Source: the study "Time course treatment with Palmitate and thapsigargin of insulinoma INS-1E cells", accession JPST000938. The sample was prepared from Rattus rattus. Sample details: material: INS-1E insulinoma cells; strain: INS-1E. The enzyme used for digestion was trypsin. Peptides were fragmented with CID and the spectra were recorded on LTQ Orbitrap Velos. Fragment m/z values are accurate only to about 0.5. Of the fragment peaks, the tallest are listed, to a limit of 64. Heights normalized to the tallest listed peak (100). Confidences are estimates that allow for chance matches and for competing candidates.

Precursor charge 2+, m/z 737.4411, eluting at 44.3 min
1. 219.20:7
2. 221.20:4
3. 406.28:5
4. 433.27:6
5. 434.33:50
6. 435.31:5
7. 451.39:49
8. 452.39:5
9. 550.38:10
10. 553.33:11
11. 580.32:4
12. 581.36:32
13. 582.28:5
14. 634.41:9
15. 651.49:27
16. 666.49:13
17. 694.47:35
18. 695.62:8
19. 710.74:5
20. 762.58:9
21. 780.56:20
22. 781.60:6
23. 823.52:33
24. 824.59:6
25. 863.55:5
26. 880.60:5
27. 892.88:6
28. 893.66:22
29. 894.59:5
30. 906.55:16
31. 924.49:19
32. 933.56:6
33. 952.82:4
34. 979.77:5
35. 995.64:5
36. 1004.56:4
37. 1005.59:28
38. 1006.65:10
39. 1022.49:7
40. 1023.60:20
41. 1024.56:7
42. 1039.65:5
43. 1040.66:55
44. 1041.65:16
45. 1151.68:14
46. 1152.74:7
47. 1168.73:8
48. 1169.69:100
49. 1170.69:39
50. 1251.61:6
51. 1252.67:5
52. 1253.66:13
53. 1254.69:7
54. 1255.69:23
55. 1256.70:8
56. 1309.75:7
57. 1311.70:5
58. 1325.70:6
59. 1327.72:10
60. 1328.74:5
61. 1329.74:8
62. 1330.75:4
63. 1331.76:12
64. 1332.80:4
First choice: [iTRAQ8plex]-EFLETVK[iTRAQ8plex]
Estimated probability: 0.99
Not ruled out: -
PTMs: an iTRAQ 8-plex tag on the N-terminus and an iTRAQ 8-plex tag on K7; Formula: C54[13C]14H112N14[15N]2O19; Theoretical neutral mass: 1472.8700 Da; Matched intensity: 60%; Bonds covered: 6 of 6; Order taken from the database: none
Ions assigned:
406.28 a1+
433.27 y1-H2O+
434.33 b1+
435.31 b1+ M+1
451.39 y1+
452.39 y1+ M+1
550.38 y2+
553.33 a2+
581.36 b2+
582.28 b2+ M+1
634.41 y3-NH3+
651.49 y3+
666.49 a3+
694.47 b3+
695.62 b3+ M+1
762.58 y4-H2O+
780.56 y4+
781.60 y4+ M+1
823.52 b4+
824.59 b4+ M+1
893.66 y5+
894.59 y5+ M+1
906.55 b5-H2O+
924.49 b5+
995.64 a6+
1005.59 b6-H2O+
1006.65 b6-H2O+ M+1
1023.60 b6+
1024.56 b6+ M+1
1040.66 y6+
1041.65 y6+ M+1